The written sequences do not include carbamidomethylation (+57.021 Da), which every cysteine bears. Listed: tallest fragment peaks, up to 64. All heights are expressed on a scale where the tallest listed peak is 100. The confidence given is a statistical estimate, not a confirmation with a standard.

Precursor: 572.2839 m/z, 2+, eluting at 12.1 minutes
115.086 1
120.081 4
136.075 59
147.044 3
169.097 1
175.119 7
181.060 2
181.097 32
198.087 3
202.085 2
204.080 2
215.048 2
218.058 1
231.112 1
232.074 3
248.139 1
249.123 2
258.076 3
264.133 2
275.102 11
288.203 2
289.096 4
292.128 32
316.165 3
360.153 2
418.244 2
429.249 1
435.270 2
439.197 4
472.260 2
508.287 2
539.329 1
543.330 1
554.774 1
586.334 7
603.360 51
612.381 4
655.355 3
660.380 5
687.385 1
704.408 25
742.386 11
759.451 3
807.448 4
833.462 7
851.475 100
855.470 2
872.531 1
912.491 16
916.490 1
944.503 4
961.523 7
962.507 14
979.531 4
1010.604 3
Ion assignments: y1 +R (175.119), y4 +SVF (508.287), y5 +F (655.355), y6 +S (742.386), y7 +L (855.470), y8 +G (912.491), b2 +AC (232.074), b3 +G (289.096), a2 (204.080), immonium F (120.081)
Leading candidate: ACGLSFSVFR
Confidence: highly likely, 90%
PTMs: only the fixed ones; Chemical formula: C51H78N14O14S; Calculated mass: 1142.5543 Da; Mass error: -0.9 ppm; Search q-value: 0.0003; Neutral mass: 1142.553 Da

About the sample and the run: Proteolysis: trypsin. The experiment used Orbitrap Fusion Lumos as its mass spectrometer.